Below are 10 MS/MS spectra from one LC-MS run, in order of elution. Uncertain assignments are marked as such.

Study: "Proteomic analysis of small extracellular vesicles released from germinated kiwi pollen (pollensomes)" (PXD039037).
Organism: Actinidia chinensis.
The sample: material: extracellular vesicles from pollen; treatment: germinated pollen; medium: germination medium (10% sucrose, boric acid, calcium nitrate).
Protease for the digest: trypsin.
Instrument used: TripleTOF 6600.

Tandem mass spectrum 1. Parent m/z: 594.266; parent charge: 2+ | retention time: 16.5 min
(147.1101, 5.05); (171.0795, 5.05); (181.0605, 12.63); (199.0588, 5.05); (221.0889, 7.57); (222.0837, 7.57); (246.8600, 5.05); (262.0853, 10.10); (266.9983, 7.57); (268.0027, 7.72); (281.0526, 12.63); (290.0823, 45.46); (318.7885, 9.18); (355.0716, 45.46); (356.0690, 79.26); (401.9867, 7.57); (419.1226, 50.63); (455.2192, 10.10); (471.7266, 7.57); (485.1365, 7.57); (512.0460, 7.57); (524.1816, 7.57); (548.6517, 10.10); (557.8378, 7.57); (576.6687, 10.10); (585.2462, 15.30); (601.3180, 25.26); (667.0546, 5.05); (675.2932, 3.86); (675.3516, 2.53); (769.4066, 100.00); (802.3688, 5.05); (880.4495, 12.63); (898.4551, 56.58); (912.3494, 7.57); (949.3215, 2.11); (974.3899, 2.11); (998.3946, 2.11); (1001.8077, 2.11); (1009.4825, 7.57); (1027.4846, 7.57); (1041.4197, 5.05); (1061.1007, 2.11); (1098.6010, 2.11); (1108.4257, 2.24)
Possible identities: {"C[+57.0215]EEPAPVEEK": "99%"}
Calculated monoisotopic mass: 1186.5176 Da; Matched intensity: 49%; Protein: Translation initiation factor IF-2 like (CEY00_Acc23505, A0A2R6PZH8); Position in protein: 124-133; Stretches of unproven order: P4-A5, P6-E9
Matched peaks:
147.1101 → y1
262.0853 → a2
290.0823 → b2
419.1226 → b3
601.3180 → y5
769.4066 → y7
880.4495 → y8-H2O
898.4551 → y8
1009.4825 → y9-H2O
1027.4846 → y9
1041.4197 → b9

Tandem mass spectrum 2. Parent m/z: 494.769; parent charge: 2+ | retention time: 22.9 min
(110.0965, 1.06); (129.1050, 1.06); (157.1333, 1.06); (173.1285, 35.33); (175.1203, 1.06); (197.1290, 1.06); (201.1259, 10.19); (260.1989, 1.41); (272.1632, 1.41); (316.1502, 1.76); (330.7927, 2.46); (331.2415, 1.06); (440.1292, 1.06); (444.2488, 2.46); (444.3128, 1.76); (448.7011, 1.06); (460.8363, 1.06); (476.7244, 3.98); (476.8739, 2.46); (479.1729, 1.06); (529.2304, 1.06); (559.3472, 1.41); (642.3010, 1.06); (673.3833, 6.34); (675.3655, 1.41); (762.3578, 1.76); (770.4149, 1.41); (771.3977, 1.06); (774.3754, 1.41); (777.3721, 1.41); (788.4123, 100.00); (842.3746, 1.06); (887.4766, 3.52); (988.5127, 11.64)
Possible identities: {"TVDNDLALK": "99%"}
Calculated monoisotopic mass: 987.5237 Da; Matched intensity: 80%; Stretches of unproven order: L6-A7, L8-K9
Matched peaks:
173.1285 → a2
201.1259 → b2
260.1989 → y2
316.1502 → b3
444.2488 → y8 2+
444.3128 → y4
559.3472 → y5
673.3833 → y6
770.4149 → y7-H2O
771.3977 → y7-NH3
788.4123 → y7
887.4766 → y8

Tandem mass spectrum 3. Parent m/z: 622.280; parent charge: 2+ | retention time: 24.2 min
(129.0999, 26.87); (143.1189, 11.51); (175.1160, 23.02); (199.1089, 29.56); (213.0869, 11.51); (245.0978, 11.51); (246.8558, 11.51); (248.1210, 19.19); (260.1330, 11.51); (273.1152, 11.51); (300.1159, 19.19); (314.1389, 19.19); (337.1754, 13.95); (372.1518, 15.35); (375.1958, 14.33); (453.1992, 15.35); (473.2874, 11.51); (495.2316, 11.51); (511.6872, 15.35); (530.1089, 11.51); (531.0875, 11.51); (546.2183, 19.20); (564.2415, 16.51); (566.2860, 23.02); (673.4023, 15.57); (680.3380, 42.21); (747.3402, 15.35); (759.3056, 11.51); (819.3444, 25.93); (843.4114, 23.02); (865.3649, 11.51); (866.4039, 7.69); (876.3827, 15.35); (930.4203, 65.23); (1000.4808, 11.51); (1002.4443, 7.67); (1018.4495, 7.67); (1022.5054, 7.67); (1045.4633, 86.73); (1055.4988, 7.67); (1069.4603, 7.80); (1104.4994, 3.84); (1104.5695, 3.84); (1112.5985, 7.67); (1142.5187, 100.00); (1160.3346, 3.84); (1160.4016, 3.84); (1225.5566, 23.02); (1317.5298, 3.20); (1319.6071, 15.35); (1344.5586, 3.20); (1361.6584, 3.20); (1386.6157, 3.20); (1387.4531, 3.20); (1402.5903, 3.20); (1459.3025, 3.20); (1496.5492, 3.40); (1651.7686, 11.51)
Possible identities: {"TPDSYNLYDR": "99%"}
Calculated monoisotopic mass: 1242.5517 Da; Matched intensity: 50%; Protein: Vicilin-like seed storage protein (CEY00_Acc32241, A0A2R6P7J6); Position in protein: 278-287; Stretches of unproven order: L7-D9
Matched peaks:
175.1160 → y1
199.1089 → b2
213.0869 → internal-PD
273.1152 → y2-NH3
314.1389 → b3
546.2183 → b5-H2O
564.2415 → b5
566.2860 → y4
680.3380 → y5
843.4114 → y6
930.4203 → y7
1045.4633 → y8
1069.4603 → b9
1142.5187 → y9

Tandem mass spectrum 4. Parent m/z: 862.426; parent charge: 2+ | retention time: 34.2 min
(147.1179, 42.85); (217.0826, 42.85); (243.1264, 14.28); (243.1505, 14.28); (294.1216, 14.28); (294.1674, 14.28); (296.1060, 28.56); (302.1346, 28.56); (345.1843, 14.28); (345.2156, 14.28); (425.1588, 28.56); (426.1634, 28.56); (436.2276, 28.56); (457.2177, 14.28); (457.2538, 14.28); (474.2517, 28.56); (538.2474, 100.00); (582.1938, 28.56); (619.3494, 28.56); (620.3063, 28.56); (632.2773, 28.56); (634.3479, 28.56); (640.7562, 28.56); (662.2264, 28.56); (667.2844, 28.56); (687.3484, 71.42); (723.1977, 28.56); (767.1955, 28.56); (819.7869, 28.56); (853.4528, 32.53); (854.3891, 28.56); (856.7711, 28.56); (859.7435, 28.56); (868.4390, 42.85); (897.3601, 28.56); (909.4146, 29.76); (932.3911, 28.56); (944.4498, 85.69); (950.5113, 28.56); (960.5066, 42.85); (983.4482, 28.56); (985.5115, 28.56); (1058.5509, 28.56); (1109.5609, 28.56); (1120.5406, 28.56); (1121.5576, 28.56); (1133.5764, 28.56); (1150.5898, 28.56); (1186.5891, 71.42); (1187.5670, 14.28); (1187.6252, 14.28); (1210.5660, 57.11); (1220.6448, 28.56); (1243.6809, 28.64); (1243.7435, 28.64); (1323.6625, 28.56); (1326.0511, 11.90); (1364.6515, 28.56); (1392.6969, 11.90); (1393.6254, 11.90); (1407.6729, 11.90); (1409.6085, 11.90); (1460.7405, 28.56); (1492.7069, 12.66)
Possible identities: {"[-17.0265]-QPSELELEQAFHQGK": "75%"}
Matched peaks:
425.1588 → b4
538.2474 → b5
667.2844 → b6
687.3484 → y6
909.4146 → b8
944.4498 → y8
1186.5891 → y10

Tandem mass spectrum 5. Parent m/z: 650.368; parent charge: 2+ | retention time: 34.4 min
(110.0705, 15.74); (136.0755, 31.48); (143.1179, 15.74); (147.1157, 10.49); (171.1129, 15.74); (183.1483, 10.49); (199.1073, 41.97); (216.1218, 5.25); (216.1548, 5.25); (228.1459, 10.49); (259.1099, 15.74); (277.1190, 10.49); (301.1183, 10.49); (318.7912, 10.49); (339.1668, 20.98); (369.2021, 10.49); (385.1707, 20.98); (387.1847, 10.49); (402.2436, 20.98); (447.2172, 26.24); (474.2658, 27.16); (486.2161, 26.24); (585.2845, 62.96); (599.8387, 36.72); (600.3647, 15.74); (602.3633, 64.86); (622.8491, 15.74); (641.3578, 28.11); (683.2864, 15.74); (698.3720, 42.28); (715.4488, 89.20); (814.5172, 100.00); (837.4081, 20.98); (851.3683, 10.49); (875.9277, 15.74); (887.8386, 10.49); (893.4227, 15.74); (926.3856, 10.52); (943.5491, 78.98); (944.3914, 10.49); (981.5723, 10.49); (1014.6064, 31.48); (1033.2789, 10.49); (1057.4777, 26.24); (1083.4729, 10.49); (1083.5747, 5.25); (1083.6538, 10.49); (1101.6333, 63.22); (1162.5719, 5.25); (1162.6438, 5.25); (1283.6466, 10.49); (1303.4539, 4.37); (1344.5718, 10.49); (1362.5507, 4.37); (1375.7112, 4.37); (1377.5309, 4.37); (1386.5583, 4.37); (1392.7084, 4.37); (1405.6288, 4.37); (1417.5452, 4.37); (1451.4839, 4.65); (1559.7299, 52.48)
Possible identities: {"TPSAEVISILNR": "99%"}
Calculated monoisotopic mass: 1298.7194 Da; Matched intensity: 58%; Protein: alpha,alpha-trehalose-phosphate synthase (UDP-forming) (CEY00_Acc13923, A0A2R6QXA4); Position in protein: 611-622; Stretches of unproven order: S8-I9, L10-R12
Matched peaks:
171.1129 → a2
199.1073 → b2
339.1668 → b4-H2O
385.1707 → internal-PSAE
387.1847 → internal-SAEV
402.2436 → y3
486.2161 → b5
585.2845 → b6
599.8387 → y11 2+
602.3633 → y5
641.3578 → precursor-H2O 2+
698.3720 → b7
715.4488 → y6
814.5172 → y7
943.5491 → y8
1014.6064 → y9
1101.6333 → y10

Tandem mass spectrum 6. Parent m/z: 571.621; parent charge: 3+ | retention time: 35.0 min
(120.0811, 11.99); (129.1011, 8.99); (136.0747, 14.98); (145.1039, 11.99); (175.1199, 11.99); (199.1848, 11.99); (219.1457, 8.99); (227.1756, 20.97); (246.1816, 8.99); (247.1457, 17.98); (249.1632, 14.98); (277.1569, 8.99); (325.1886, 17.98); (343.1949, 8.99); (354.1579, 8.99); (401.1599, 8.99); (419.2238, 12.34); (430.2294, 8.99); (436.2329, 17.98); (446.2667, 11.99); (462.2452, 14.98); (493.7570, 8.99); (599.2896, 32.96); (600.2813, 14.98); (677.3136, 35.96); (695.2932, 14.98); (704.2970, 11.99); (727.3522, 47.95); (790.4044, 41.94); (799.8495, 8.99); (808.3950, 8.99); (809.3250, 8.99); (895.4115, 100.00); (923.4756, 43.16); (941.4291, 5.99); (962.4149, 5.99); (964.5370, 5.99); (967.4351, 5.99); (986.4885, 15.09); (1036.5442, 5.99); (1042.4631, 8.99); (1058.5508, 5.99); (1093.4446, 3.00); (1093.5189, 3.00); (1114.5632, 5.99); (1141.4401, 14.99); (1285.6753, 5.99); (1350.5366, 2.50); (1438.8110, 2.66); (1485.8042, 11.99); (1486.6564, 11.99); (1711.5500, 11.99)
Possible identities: {"YIAAEEIPVQYGGFR": "90%"}
Calculated monoisotopic mass: 1711.8570 Da; Matched intensity: 44%; Protein: Patellin-4 like (CEY00_Acc18832, A0A2R6QBP7); Position in protein: 436-450; Stretches of unproven order: Y1-I2, P8-V9, G12-F14
Matched peaks:
120.0811 → imm F
136.0747 → imm Y
175.1199 → y1
249.1632 → a2
277.1569 → b2
325.1886 → internal-PVQ
419.2238 → b4
436.2329 → y4
462.2452 → y8 2+
599.2896 → y5
677.3136 → b6
727.3522 → y6
790.4044 → b7
923.4756 → y8
1036.5442 → y9
1114.5632 → b10

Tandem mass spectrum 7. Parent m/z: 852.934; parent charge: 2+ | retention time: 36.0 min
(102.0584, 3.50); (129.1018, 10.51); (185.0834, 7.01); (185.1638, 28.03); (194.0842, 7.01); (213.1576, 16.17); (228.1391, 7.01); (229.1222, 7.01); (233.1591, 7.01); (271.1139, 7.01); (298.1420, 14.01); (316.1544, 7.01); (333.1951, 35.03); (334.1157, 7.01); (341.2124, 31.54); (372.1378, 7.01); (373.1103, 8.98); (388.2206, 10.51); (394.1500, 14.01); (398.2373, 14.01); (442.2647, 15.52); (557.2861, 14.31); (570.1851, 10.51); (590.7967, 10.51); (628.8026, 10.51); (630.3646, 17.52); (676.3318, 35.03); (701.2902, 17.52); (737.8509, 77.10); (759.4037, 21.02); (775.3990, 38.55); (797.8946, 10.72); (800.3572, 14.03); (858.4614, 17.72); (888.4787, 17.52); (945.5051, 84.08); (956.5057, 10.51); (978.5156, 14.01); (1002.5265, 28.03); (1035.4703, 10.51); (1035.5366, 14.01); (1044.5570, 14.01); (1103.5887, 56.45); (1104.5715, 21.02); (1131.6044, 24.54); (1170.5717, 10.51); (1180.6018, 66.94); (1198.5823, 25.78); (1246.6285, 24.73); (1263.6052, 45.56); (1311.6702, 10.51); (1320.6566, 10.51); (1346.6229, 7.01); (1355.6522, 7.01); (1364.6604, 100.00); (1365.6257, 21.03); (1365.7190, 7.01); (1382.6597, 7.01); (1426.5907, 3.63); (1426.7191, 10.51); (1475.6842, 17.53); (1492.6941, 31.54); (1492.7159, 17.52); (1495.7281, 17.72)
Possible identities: {"LVQTC[+57.0215]TNLVDEVWK": "99%"}
Calculated monoisotopic mass: 1703.8553 Da; Matched intensity: 46%; Protein: Xaa-Pro aminopeptidase (CEY00_Acc00967, A0A2R6S2G8); Position in protein: 133-146; Stretches of unproven order: L1-V2, D10-V12, W13-K14
Matched peaks:
129.1018 → y1-H2O
185.1638 → a2
213.1576 → b2
333.1951 → y2
341.2124 → b3
442.2647 → b4
676.3318 → y5
737.8509 → y12-H2O 2+
775.3990 → y6
800.3572 → b7-NH3
888.4787 → y7
1002.5265 → y8
1103.5887 → y9
1263.6052 → y10
1346.6229 → y11-H2O
1355.6522 → b12-NH3
1364.6604 → y11
1475.6842 → y12-NH3
1492.7159 → y12

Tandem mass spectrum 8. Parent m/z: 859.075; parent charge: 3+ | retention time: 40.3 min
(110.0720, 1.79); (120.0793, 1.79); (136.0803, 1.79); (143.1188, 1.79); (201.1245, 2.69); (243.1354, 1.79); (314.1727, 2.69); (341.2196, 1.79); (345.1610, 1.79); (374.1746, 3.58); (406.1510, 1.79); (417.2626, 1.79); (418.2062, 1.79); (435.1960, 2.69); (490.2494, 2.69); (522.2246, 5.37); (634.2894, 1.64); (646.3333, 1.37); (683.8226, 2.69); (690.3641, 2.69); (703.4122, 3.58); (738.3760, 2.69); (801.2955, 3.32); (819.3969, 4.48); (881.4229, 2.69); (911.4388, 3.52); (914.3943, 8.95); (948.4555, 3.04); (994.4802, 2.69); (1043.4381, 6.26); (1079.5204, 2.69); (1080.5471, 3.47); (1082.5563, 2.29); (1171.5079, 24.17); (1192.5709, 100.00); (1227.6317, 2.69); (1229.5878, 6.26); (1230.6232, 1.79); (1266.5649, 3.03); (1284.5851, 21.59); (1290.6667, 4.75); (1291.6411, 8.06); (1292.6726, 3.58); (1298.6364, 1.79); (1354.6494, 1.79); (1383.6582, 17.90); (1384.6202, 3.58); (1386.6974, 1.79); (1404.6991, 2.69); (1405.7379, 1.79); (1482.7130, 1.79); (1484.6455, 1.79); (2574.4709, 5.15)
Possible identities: {"FHEDASNLEQLVPFEEC[+57.0215]IELR": "90%"}
Calculated monoisotopic mass: 2574.2061 Da; Matched intensity: 73%; Protein: Tripeptidyl-peptidase 2 (CEY00_Acc28065, A0A2R6PM79); Position in protein: 635-655; Stretches of unproven order: F1-L8, P13-F14, C17-R21
Matched peaks:
110.0720 → imm H
120.0793 → imm F
243.1354 → internal-LE
341.2196 → internal-QLV
374.1746 → internal-PFE
522.2246 → b9 2+
634.2894 → b11-NH3 2+
646.3333 → y10 2+
683.8226 → b12-NH3 2+
690.3641 → y5
819.3969 → y6
914.3943 → b8
948.4555 → y7
1043.4381 → b9
1171.5079 → b10
1192.5709 → y9
1266.5649 → b11-H2O
1284.5851 → b11
1291.6411 → y10
1383.6582 → b12
1386.6974 → y11-H2O
1404.6991 → y11

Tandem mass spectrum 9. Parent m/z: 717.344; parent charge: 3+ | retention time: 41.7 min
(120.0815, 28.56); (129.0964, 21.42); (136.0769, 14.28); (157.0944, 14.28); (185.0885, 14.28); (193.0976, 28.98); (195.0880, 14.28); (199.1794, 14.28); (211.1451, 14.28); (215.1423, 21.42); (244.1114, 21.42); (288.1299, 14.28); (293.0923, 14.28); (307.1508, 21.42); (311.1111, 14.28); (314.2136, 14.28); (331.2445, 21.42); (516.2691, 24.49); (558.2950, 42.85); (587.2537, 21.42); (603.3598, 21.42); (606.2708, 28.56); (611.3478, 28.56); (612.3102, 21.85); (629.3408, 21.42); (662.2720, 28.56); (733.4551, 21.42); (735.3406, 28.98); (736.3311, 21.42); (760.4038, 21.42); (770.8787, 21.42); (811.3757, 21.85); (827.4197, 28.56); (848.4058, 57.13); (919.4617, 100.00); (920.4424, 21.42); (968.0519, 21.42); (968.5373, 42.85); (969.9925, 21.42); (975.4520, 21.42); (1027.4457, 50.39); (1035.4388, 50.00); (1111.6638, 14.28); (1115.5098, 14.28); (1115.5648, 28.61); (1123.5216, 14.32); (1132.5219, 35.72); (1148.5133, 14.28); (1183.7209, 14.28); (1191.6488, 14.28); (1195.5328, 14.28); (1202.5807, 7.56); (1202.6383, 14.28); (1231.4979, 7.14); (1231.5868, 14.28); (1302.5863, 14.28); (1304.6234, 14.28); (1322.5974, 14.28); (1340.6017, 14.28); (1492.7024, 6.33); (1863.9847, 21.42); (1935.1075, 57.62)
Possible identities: {"TTAELLMC[+57.0215]DPVALEDALC[+57.0215]K": "90%"}
Calculated monoisotopic mass: 2149.0105 Da; Matched intensity: 36%; Protein: Myosin-11 like (CEY00_Acc25336, A0A2R6PYH8); Position in protein: 355-373; Stretches of unproven order: T1-L5, E14-L17, C18-K19
Matched peaks:
185.0885 → b2-H2O
307.1508 → y2
516.2691 → b5
558.2950 → y10 2+
611.3478 → b6-H2O
629.3408 → b6
735.3406 → y6
760.4038 → b7
848.4058 → y7
919.4617 → y8
920.4424 → b8
1035.4388 → b9
1115.5648 → y10
1132.5219 → b10
1231.5868 → b11
1302.5863 → b12

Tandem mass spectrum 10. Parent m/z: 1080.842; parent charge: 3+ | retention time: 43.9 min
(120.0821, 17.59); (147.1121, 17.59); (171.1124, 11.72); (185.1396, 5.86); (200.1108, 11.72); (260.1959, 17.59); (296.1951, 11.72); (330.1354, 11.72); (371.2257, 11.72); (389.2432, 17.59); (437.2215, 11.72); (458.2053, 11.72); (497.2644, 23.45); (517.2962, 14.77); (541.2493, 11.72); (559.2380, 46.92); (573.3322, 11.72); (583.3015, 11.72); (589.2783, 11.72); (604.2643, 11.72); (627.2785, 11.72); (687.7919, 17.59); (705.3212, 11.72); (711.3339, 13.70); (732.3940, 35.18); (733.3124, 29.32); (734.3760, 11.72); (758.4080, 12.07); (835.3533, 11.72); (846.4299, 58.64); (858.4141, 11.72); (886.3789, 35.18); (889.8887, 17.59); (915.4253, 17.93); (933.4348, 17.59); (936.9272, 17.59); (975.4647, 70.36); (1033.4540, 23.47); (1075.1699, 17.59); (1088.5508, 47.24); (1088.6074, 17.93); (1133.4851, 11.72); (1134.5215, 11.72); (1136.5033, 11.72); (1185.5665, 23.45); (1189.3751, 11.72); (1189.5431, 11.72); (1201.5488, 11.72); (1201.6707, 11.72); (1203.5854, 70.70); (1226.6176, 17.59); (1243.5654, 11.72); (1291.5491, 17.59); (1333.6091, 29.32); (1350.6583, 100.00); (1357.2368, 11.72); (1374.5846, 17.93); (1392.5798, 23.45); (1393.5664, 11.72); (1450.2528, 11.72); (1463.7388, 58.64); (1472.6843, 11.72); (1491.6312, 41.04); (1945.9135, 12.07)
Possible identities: {"DKDAEPTEFEETVAQSLFDLENTNQELK": "99%"}
Calculated monoisotopic mass: 3239.4994 Da; Matched intensity: 65%; Protein: 40S ribosomal protein S7 (CEY00_Acc30849, A0A2R6PA18); Position in protein: 11-38; Stretches of unproven order: D1-E5, P6-E8, A14-S16, T23-N24
Matched peaks:
120.0821 → imm F
147.1121 → y1
171.1124 → internal-VA
260.1959 → y2
371.2257 → y3-H2O
389.2432 → y3
517.2962 → y4
559.2380 → b5
604.2643 → internal-PTEFE
687.7919 → b12-H2O 2+
732.3940 → y6
846.4299 → y7
886.3789 → b8
936.9272 → b17-H2O 2+
975.4647 → y8
1033.4540 → b9
1075.1699 → precursor-NH3 3+
1088.5508 → y9
1185.5665 → y10-H2O
1189.5431 → b21-NH3 2+
1203.5854 → y10
1291.5491 → b11
1333.6091 → y11-NH3
1350.6583 → y11
1374.5846 → b12-H2O
1392.5798 → b12
1463.7388 → y12
1491.6312 → b13